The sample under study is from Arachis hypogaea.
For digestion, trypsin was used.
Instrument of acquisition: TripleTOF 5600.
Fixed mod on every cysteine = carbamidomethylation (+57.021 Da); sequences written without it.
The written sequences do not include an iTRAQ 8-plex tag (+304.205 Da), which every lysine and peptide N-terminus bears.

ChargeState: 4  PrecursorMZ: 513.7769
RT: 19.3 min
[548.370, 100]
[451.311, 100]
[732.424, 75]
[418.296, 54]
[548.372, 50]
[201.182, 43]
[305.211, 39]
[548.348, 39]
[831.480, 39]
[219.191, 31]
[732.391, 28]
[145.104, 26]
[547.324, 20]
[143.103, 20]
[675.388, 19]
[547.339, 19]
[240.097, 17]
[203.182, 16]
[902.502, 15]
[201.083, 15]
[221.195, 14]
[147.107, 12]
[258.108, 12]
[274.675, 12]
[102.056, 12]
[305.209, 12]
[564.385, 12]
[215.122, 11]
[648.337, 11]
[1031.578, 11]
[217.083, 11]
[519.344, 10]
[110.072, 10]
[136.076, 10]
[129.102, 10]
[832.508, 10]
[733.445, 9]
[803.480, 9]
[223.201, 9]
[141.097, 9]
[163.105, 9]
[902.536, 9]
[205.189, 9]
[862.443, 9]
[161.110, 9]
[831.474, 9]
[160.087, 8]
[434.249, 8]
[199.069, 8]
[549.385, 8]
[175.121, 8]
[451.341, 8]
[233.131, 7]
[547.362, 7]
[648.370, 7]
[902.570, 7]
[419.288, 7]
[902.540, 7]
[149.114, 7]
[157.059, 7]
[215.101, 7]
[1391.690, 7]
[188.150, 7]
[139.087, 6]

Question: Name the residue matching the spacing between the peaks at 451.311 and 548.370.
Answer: The peaks are 97.059 apart, matching proline (P) with residue mass 97.053.

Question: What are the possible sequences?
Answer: IEQGVAEGSSEIPK [confident, 99%]

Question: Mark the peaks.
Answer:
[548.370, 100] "y2"
[451.311, 100] "y1"
[732.424, 75] "b4"
[418.296, 54] "b1"
[548.372, 50] "?"
[201.182, 43] "?"
[305.211, 39] "tag ion"
[548.348, 39] "?"
[831.480, 39] "b5"
[219.191, 31] "?"
[732.391, 28] "?"
[145.104, 26] "?"
[547.324, 20] "?"
[143.103, 20] "?"
[675.388, 19] "b3"
[547.339, 19] "b2"
[240.097, 17] "int. AEG-H2O"
[203.182, 16] "?"
[902.502, 15] "?"
[201.083, 15] "?"
[221.195, 14] "?"
[147.107, 12] "?"
[258.108, 12] "int. AEG"
[274.675, 12] "?"
[102.056, 12] "E immonium"
[305.209, 12] "?"
[564.385, 12] "?"
[215.122, 11] "?"
[648.337, 11] "?"
[1031.578, 11] "b7"
[217.083, 11] "?"
[519.344, 10] "a2"
[110.072, 10] "?"
[136.076, 10] "?"
[129.102, 10] "?"
[832.508, 10] "?"
[733.445, 9] "?"
[803.480, 9] "?"
[223.201, 9] "?"
[141.097, 9] "?"
[163.105, 9] "?"
[902.536, 9] "b6"
[205.189, 9] "?"
[862.443, 9] "?"
[161.110, 9] "?"
[831.474, 9] "?"
[160.087, 8] "?"
[434.249, 8] "?"
[199.069, 8] "?"
[549.385, 8] "?"
[175.121, 8] "?"
[451.341, 8] "?"
[233.131, 7] "?"
[547.362, 7] "?"
[648.370, 7] "?"
[902.570, 7] "?"
[419.288, 7] "?"
[902.540, 7] "?"
[149.114, 7] "?"
[157.059, 7] "?"
[215.101, 7] "?"
[1391.690, 7] "b11"
[188.150, 7] "?"
[139.087, 6] "?"

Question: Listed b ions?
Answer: b1, b2, b3, b4, b5, b6, b7 and b11.